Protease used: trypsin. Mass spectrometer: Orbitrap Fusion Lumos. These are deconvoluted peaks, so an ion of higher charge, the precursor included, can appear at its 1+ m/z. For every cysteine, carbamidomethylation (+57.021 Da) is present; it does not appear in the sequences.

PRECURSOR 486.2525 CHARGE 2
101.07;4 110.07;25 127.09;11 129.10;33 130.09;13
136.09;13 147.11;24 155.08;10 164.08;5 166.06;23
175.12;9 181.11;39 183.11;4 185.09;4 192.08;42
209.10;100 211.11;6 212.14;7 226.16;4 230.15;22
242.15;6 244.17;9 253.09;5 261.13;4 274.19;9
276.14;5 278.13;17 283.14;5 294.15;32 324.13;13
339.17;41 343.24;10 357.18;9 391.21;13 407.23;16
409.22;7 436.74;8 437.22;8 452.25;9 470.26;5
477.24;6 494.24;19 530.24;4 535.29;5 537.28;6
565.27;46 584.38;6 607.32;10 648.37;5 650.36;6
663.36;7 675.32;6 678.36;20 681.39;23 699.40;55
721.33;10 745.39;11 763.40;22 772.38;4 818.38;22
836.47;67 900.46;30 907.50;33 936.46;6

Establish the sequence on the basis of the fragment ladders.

Charge 2+ and m/z 486.2525 put the neutral mass of the precursor at 970.490 Da.

y series | from C-terminus | start H2O + H+ (19.018):
y1 147.11: +128.09 = K
y2 294.15: +147.04 = M(+15.99)
y3 407.23: +113.08 = L/I
y4 535.29: +128.06 = Q
y5 648.37: +113.08 = L/I
y6 763.40: +115.03 = perhaps D
y7 900.46: +137.06 = H
The last y ion falls 71.04 short of MH+, which corresponds to A

Series: b; read from: N-terminus; start: a proton (1.007):
b2 209.10: +208.09 = possibly A + H (order not shown)
b3 324.13: +115.03 = perhaps D
b5 565.27: +241.14 = possibly L/I + Q (order not shown)
b6 678.36: +113.09 = L/I
Between the last b ion and the whole peptide (MH+ - H2O): 275.13 = possibly F + Q, or K + M(+15.99) (order not shown)

Reading, N- to C-terminus: AH(115.03 Da)LQLM(ox)K (unresolved stretches are given as masses). L stands for leucine or isoleucine, which have the same mass.

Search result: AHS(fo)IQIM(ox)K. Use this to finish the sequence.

115.03: S(fo), 115.027 by calculation
The peptide's calculated mass is 970.491 Da.

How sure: 90%
Annotation: y1 +K (147.11) | y2 +M(ox) (294.15) | y3 +I (407.23) | y4 +Q (535.29) | y5 +I (648.37) | y6 +S(fo) (763.40) | y7 +H (900.46) | b2 +AH (209.10) | b3 +S(fo) (324.13) | b5 +IQ (565.27) | b5²⁺ (283.14) | b6 +I (678.36) | y1-H2O (129.10) | y1-NH3 (130.09) | y2-CH4SO (230.15) | y2-H2O (276.14) | y3-CH4SO (343.24) | y5-CH4SO (584.38) | y6-CH4SO (699.40) | y6-H2O (745.39) | y7-CH4SO (836.47) | a2 (181.11) | a5 (537.28) | a6 (650.36) | internal S(fo)IQ-H2O (339.17) | internal S(fo)IQ (357.18) | internal S(fo)IQI (470.26) | internal HS(fo)IQ (494.24) | immonium Q (101.07) | immonium H (110.07)